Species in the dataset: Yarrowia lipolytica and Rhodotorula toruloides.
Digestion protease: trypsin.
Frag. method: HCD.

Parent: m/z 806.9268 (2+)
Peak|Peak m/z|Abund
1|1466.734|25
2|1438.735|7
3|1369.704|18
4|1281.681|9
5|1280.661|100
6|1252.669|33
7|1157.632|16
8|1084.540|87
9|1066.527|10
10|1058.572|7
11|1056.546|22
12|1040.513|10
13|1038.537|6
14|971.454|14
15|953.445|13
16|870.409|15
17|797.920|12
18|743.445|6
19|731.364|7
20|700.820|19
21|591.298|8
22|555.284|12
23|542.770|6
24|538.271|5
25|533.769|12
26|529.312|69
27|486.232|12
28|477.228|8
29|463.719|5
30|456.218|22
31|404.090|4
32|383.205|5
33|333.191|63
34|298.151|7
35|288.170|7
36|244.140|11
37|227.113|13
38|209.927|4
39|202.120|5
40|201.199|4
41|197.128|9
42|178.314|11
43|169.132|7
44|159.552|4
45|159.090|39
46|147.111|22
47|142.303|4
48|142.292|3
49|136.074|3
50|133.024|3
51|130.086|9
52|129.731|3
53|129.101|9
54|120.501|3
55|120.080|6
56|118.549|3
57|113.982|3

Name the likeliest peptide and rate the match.
SRPDVWETLPVWK, 99%

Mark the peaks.
129.101 y1-H2O, 130.086 y1-NH3, 147.111 y1, 159.090 W immonium, 169.132 internal PV-CO, 197.128 internal PV, 227.113 b2-NH3, 244.140 b2, 333.191 y2, 383.205 internal PVW, 456.218 b4, 477.228 b8-H2O(2+), 486.232 b8(2+), 529.312 y4, 533.769 b9-H2O(2+), 542.770 b9(2+), 555.284 b5, 591.298 b10(2+), 743.445 y6, 797.920 parent-H2O(2+), 870.409 b7, 953.445 b8-H2O, 971.454 b8, 1056.546 a9, 1058.572 y8, 1066.527 b9-H2O, 1084.540 b9, 1157.632 y9, 1252.669 a11, 1280.661 b11, 1369.704 y11, 1438.735 a12, 1466.734 b12